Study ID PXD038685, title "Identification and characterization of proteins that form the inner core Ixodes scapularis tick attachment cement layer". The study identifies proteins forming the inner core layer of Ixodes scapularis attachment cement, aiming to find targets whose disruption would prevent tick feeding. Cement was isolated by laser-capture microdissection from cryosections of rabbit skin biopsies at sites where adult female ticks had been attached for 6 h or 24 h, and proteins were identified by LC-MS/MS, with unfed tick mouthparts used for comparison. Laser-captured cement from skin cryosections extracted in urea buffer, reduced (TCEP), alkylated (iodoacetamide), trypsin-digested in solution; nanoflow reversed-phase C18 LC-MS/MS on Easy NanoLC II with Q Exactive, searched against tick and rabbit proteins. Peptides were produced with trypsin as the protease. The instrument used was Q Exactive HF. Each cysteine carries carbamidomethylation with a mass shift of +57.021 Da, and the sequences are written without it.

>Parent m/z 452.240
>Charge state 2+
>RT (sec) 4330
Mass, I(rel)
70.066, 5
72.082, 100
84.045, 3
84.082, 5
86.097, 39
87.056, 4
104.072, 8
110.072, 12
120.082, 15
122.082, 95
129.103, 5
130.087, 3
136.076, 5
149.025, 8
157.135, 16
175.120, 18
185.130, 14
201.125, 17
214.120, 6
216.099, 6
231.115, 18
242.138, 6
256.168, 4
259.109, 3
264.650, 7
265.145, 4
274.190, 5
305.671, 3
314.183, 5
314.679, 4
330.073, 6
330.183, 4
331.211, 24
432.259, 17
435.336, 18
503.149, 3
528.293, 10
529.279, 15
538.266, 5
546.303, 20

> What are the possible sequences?
(pyro)-QFVNTGVR
Est. probability: 0.99
Alternative assignments: none

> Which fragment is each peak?
| m/z | ion |
|---|---|
| 72.082 | immonium V |
| 84.045 | a1+ |
| 87.056 | immonium N |
| 120.082 | immonium F |
| 175.120 | y1+ |
| 214.120 | internal VN |
| 216.099 | internal NT |
| 231.115 | a2+ |
| 259.109 | b2+ |
| 264.650 | y5-H2O++ |
| 265.145 | y5-NH3++ |
| 274.190 | y2+ |
| 314.183 | y3-NH3+ |
| 314.679 | y6-NH3++ |
| 330.183 | a3+ |
| 331.211 | y3+ |
| 432.259 | y4+ |
| 528.293 | y5-H2O+ |
| 529.279 | y5-NH3+ |
| 546.303 | y5+ |